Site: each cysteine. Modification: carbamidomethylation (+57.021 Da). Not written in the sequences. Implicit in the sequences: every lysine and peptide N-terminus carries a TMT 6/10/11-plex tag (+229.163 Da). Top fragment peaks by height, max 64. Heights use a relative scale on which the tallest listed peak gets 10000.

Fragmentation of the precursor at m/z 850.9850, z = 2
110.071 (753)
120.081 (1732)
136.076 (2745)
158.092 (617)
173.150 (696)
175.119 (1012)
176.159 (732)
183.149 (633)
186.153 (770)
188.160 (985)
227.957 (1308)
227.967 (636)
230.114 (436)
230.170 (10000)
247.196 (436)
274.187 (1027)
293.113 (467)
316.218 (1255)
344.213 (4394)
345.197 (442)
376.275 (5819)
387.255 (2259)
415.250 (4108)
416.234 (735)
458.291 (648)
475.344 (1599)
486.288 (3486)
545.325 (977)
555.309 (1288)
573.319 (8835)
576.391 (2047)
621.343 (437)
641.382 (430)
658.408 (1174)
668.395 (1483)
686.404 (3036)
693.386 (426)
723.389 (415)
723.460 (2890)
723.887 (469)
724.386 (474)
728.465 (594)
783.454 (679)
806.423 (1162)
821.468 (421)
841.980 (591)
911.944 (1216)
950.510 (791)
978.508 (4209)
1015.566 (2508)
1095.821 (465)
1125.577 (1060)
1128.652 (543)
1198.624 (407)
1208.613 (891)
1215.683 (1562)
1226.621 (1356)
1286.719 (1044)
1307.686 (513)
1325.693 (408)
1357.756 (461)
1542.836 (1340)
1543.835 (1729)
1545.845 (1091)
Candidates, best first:
* NAASIYEFTVK (secure)
Molecular formula: C73[13C]8H127N15[15N]2O22 | Error: +0.2 ppm | Share of listed intensity explained: 78% | Neutral mass: 1699.955 Da | Residues whose order the peaks leave open: Y6-E7
Labelled peaks:
110.071 (753) = none
120.081 (1732) = immonium F
136.076 (2745) = immonium Y
158.092 (617) = none
173.150 (696) = none
175.119 (1012) = none
176.159 (732) = none
183.149 (633) = none
186.153 (770) = none
188.160 (985) = none
227.957 (1308) = none
227.967 (636) = none
230.114 (436) = int(AAS)
230.170 (10000) = cleaved tag
247.196 (436) = none
274.187 (1027) = none
293.113 (467) = int(YE)
316.218 (1255) = a1
344.213 (4394) = b1
345.197 (442) = none
376.275 (5819) = y1
387.255 (2259) = a2
415.250 (4108) = b2
416.234 (735) = none
458.291 (648) = a3
475.344 (1599) = y2
486.288 (3486) = b3
545.325 (977) = a4
555.309 (1288) = b4-H2O
573.319 (8835) = b4
576.391 (2047) = y3
621.343 (437) = none
641.382 (430) = none
658.408 (1174) = a5
668.395 (1483) = b5-H2O
686.404 (3036) = b5
693.386 (426) = none
723.389 (415) = none
723.460 (2890) = y4
723.887 (469) = none
724.386 (474) = none
728.465 (594) = none
783.454 (679) = none
806.423 (1162) = none
821.468 (421) = none
841.980 (591) = parent-H2O++
911.944 (1216) = none
950.510 (791) = a7
978.508 (4209) = b7
1015.566 (2508) = y6
1095.821 (465) = none
1125.577 (1060) = b8
1128.652 (543) = y7
1198.624 (407) = a9
1208.613 (891) = b9-H2O
1215.683 (1562) = y8
1226.621 (1356) = b9
1286.719 (1044) = y9
1307.686 (513) = b10-H2O
1325.693 (408) = b10
1357.756 (461) = y10
1542.836 (1340) = none
1543.835 (1729) = none
1545.845 (1091) = none

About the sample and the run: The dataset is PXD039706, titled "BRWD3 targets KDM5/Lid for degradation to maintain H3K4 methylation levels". This sample is of Drosophila melanogaster origin. Experimental condition: material: embryos; time: 18-24 h after egg laying; extract: anti-HA immunoprecipitation; mixed conditions: BRWD3-HA IP and Oregon-R control IP, 3 replicates each. Enzyme: trypsin. The instrument in this experiment was Orbitrap Fusion; ions were fragmented by HCD.